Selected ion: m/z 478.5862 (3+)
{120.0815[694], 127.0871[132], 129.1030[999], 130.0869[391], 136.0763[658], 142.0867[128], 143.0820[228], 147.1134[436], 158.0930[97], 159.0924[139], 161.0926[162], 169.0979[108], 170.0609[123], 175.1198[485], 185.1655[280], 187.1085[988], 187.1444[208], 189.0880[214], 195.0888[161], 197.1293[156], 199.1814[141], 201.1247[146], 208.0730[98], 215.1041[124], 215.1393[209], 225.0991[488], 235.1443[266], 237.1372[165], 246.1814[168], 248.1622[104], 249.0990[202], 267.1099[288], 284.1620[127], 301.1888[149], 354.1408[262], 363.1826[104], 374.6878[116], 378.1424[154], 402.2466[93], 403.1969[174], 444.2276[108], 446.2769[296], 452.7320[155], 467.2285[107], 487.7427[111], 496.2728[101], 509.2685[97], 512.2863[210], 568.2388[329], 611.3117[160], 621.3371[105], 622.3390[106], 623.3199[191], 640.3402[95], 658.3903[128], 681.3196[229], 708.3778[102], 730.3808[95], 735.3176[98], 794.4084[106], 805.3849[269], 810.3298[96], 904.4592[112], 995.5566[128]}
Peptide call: DVSHEIIQHEVK
Est. probability: 99%
Lower-ranked matches: -
Mods: none
Error: +4.0 ppm
Cleavages seen: 8 of 11
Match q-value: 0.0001
Protein: E3 ubiquitin-protein ligase RBBP6 (RBBP6, Q7Z6E9)
Protein positions: 1379-1390
Protein's organism: Homo sapiens
Measured neutral mass: 1432.737 Da
Residues whose order the peaks leave open: D1-V2, S3-H4, H9-E10
Marked peaks:
{120.0815[694] (?), 127.0871[132] (?), 129.1030[999] (y1-H2O), 130.0869[391] (y1-NH3), 136.0763[658] (?), 142.0867[128] (?), 143.0820[228] (?), 147.1134[436] (y1), 158.0930[97] (?), 159.0924[139] (?), 161.0926[162] (?), 169.0979[108] (?), 170.0609[123] (?), 175.1198[485] (?), 185.1655[280] (?), 187.1085[988] (a2), 187.1444[208] (?), 189.0880[214] (?), 195.0888[161] (?), 197.1293[156] (?), 199.1814[141] (?), 201.1247[146] (?), 208.0730[98] (?), 215.1041[124] (b2), 215.1393[209] (?), 225.0991[488] (?), 235.1443[266] (?), 237.1372[165] (?), 246.1814[168] (y2), 248.1622[104] (?), 249.0990[202] (?), 267.1099[288] (?), 284.1620[127] (?), 301.1888[149] (?), 354.1408[262] (internal-SHE), 363.1826[104] (?), 374.6878[116] (?), 378.1424[154] (?), 402.2466[93] (?), 403.1969[174] (?), 444.2276[108] (?), 446.2769[296] (?), 452.7320[155] (b8-H2O 2+), 467.2285[107] (internal-SHEI), 487.7427[111] (?), 496.2728[101] (?), 509.2685[97] (?), 512.2863[210] (y4), 568.2388[329] (b5), 611.3117[160] (?), 621.3371[105] (?), 622.3390[106] (y5-H2O), 623.3199[191] (y5-NH3), 640.3402[95] (y5), 658.3903[128] (?), 681.3196[229] (b6), 708.3778[102] (?), 730.3808[95] (?), 735.3176[98] (?), 794.4084[106] (b7), 805.3849[269] (?), 810.3298[96] (?), 904.4592[112] (b8-H2O), 995.5566[128] (y8)}

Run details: Sample origin: Homo sapiens. Experimental condition: strain: HEK293T; material: cells; genotype: SFB tag knock-in at endogenous RIF1 N-terminus; treatment: bait: SFB-RIF1; extract: chromatin fraction, tandem affinity purification. Digestion protease: trypsin. Spectra from Q Exactive HF, fragmentation method HCD.